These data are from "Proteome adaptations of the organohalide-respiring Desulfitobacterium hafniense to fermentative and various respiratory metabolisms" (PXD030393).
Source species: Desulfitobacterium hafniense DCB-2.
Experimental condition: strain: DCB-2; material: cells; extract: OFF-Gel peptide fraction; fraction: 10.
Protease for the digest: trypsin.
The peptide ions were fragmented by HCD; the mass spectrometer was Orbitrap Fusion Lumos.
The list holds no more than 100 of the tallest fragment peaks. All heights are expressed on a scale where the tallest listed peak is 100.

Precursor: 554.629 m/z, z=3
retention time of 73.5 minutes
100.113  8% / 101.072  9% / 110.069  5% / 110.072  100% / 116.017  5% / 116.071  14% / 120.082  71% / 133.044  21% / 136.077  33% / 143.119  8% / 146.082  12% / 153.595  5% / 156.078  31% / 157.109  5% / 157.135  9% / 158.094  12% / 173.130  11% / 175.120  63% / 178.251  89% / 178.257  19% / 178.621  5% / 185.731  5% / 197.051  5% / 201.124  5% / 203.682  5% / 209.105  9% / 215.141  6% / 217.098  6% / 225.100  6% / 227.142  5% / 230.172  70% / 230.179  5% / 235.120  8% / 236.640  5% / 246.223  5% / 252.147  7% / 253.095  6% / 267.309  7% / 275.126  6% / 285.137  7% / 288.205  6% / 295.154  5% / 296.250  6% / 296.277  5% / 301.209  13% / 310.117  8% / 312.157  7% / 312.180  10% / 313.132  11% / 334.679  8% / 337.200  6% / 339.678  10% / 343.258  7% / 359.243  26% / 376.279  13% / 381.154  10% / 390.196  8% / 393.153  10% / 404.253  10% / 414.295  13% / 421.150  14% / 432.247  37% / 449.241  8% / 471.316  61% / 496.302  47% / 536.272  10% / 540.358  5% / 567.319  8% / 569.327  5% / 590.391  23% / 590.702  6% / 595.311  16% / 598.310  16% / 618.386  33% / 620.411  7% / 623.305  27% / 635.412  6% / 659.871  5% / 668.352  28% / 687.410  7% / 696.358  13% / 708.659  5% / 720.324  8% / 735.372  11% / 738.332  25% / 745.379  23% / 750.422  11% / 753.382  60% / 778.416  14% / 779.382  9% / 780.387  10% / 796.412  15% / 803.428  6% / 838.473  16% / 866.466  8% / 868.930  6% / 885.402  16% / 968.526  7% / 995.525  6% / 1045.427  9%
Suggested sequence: [TMT6plex]-W[Oxidation]YTGLQGDHALR [0.90]
Modifications: a TMT 6/10/11-plex tag on the N-terminus and oxidation on W1; Elemental formula: C72[13C]4H113N20[15N]O21; Matched intensity: 41%; Cleavages seen: 10 of 11; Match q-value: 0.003; Protein match: Metal dependent phosphohydrolase (Dhaf_2464, B8FU78); Residues: 70-81; Organism: Desulfitobacterium hafniense; Precursor neutral mass: 1660.865 Da
Peak labels: 101.072 = imm(Q), 110.072 = imm(H), 136.077 = imm(Y), 157.109 = y1-H2O, 158.094 = y1-NH3, 175.120 = y1, 230.172 = tag ion, 288.205 = y2, 310.117 = int GDH, 334.679 = y6++, 359.243 = y3, 381.154 = int GDHA, 390.196 = y7-NH3++, 404.253 = a1, 432.247 = b1, 496.302 = y4, 567.319 = a2, 595.311 = b2, 668.352 = y6, 696.358 = b3, 735.372 = b4-H2O, 753.382 = b4, 779.382 = y7-NH3, 796.412 = y7, 838.473 = a5, 866.466 = b5